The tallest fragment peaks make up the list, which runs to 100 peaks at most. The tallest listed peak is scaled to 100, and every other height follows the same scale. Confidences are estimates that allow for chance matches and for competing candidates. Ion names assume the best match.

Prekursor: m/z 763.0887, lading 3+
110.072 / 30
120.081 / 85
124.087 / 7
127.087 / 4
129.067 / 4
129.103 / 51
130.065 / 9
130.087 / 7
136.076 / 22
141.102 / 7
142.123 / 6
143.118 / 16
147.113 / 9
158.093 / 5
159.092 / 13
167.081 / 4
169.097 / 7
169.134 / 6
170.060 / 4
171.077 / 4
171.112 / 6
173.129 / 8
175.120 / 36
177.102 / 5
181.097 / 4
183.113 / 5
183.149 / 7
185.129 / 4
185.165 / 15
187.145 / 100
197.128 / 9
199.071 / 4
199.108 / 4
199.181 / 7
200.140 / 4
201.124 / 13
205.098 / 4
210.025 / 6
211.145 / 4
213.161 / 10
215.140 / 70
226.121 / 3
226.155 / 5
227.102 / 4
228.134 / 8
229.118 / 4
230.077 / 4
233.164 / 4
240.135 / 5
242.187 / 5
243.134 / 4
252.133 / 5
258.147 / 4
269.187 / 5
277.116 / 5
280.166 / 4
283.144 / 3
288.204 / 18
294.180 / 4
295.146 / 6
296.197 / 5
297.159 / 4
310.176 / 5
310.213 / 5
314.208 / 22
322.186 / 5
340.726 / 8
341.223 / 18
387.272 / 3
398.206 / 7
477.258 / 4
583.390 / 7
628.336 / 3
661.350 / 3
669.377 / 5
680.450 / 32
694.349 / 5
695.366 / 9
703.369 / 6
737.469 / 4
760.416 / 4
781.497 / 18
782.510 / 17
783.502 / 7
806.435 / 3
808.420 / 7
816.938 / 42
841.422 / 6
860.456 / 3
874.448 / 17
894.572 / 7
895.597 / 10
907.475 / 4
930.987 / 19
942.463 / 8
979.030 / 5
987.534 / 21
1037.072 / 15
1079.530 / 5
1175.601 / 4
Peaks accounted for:
110.072  immonium H
120.081  immonium F
158.093  y1-17
173.129  int(SL-28)
175.120  y1
183.113  int(SL-18)
185.165  int(LV-28)
187.145  a2
197.128  b2-18
200.140  int(NL-28)
201.124  int(SL)
213.161  int(LV)
215.140  b2
228.134  int(NL)
229.118  int(LD)
230.077  int(DN)
295.146  int(FF)
296.197  b3-18
314.208  b3
322.186  y2
669.377  y5
703.369  y11^2
806.435  y6
808.420  y13-17^2
816.938  y13^2
874.448  y14^2
907.475  y7
930.987  y15^2
979.030  y16-17^2
987.534  y16^2
1037.072  y17^2
1175.601  y9-17
Sequences that fit:
1. TLVLLDNLNVRETHSLFFR: 99%
PTMs: none | Elemental formula: C104H167N29O29 | Calculated mass: 2286.2485 Da | Precursor error: -1.8 ppm | Share of listed intensity explained: 54% | Bond coverage: 11 of 18 | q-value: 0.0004 | Observed mass: 2286.244 Da | Residues the ladder does not order: T1-L2, N7-L8, N9-E12, S15-F17

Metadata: The analysed material came from Homo sapiens. For digestion, trypsin was used. Peptides were fragmented with HCD and the spectra were recorded on Q Exactive.